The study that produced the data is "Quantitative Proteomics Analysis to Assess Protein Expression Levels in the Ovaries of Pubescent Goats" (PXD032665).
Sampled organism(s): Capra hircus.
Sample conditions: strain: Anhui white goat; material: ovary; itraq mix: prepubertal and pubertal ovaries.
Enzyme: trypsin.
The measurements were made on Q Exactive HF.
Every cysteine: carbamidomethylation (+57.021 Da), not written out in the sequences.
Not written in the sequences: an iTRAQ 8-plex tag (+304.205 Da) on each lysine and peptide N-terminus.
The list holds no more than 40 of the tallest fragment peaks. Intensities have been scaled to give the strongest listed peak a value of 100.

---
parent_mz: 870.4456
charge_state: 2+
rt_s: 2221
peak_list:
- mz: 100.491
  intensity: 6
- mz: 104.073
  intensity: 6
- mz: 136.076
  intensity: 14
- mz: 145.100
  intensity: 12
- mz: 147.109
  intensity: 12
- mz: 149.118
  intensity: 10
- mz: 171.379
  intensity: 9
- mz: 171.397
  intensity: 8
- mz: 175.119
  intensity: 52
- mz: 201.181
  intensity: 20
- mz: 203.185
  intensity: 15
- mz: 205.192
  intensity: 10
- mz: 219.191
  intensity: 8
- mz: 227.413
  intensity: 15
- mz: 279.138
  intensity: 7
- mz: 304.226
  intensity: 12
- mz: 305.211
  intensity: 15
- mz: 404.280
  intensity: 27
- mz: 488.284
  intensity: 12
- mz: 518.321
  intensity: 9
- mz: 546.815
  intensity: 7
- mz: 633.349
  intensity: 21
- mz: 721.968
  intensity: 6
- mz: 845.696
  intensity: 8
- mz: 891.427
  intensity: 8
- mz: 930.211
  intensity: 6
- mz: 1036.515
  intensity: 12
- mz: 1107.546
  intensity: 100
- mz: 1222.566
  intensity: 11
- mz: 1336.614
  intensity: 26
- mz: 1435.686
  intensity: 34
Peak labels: {"y1 +R": 175.119, "y4 +ALE": 488.284, "y10": 1036.515, "y11 +A": 1107.546, "y12 +N[Deamidated]": 1222.566, "y14 +GG": 1336.614, "b1 +V": 404.280, "b3 +GG": 518.321, "b4 +N[Deamidated]": 633.349, "y8-NH3": 891.427, "Imm-Y": 136.076, "intact tag": 305.211}
Proposed peptide: VGGN[Deamidated]AGAYGAEALER
Probability: 0.90
Lower-ranked matches: none in contention
Mods: deamidation on N4; Error: -1.5 ppm; Bond coverage: 6 of 14; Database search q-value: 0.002; Order taken from the database: G6-E11, A12-E14